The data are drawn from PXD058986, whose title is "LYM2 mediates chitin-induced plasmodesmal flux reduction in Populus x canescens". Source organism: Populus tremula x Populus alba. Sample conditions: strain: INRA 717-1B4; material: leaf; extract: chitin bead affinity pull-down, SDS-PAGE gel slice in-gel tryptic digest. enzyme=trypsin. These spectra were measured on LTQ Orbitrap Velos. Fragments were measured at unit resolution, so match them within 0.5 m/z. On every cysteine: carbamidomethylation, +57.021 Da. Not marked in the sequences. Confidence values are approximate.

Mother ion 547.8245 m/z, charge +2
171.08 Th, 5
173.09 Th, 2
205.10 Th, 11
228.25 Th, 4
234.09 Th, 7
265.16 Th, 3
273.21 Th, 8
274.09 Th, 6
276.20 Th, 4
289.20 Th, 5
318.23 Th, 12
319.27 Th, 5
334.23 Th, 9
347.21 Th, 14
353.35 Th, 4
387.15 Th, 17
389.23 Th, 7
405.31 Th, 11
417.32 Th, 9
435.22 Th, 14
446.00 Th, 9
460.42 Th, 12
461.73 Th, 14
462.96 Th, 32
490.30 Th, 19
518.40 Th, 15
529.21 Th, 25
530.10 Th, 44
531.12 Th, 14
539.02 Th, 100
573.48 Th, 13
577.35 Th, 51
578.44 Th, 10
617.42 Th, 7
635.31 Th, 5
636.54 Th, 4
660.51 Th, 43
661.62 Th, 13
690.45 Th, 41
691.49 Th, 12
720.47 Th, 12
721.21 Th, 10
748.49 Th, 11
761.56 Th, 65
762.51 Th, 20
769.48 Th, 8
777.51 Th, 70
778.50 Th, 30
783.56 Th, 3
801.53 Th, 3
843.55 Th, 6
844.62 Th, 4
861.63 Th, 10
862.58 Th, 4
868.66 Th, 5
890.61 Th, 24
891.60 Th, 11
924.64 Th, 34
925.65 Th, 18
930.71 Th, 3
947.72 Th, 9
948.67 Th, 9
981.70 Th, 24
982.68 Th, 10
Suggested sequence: LGYTSLLLSK
Reliability: 99%
Formula: C51H87N11O15; Theoretical neutral mass: 1093.6383 Da; Precursor mass error: -3.5 ppm; Matched intensity: 48%; Backbone bonds with an ion: 8 of 9; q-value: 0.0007; Precursor neutral mass: 1093.634 Da; Order not shown by the fragments: S9-K10
What each peak is:
539.02: prec-H2O^2+
761.56: y7
660.51: y6
924.64: y8
462.96: y8^2+
981.70: y9
762.51: y7 isotope
925.65: y8 isotope
435.22: b4
347.21: y3
573.48: y5
661.62: y6 isotope
720.47: a7
460.42: y4
748.49: b7
861.63: b8
982.68: y9 isotope
417.32: b4-H2O
334.23: b3
617.42: b6-H2O
234.09: y2
843.55: b8-H2O
635.31: b6
171.08: b2
862.58: b8 isotope
844.62: b8-H2O isotope
930.71: b9-H2O